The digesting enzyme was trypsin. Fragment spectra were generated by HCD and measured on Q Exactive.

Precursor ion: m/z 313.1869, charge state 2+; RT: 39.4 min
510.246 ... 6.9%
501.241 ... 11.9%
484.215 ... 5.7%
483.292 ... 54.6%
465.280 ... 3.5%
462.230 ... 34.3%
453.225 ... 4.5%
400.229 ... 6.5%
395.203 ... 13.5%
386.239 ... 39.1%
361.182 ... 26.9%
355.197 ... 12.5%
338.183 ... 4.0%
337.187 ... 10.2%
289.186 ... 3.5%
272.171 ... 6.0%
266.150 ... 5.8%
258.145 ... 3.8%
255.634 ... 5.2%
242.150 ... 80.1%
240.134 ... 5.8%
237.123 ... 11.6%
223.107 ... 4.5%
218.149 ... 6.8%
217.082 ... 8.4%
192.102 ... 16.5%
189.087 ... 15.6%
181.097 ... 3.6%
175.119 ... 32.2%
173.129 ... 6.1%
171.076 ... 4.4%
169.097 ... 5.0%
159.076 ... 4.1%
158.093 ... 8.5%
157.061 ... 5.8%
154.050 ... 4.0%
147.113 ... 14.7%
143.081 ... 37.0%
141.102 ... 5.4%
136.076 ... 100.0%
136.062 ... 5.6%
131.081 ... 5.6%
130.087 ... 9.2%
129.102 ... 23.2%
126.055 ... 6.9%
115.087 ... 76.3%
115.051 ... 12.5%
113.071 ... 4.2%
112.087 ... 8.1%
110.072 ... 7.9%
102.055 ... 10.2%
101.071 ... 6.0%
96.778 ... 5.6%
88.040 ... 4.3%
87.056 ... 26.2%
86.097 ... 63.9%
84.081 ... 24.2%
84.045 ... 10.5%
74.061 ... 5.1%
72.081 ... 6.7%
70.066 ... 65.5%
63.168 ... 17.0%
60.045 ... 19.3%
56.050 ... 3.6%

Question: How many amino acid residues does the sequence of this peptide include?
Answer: It contains 7 residues.

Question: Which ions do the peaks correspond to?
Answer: 147.113: y1; 218.149: y2; 289.186: y3; 386.239: y4; 483.292: y5; 242.150: y5^2; 143.081: b2; 240.134: b3; 337.187: b4; 129.102: y1-H2O; 130.087: y1-NH3; 115.087: a2; 266.150: int APP; 70.066: imm. P; 84.081: imm. K-NH3

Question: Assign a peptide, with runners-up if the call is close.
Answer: AAPPAAK (0.95)

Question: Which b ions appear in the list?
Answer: b2, b3 and b4.

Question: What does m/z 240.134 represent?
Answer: Assignment for m/z 240.134: b3, i.e. the first 3 residues (AAP), charge 1+.

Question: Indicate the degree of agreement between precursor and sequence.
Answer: Referenced to the computed m/z of 313.1870, the error is -0.4 ppm.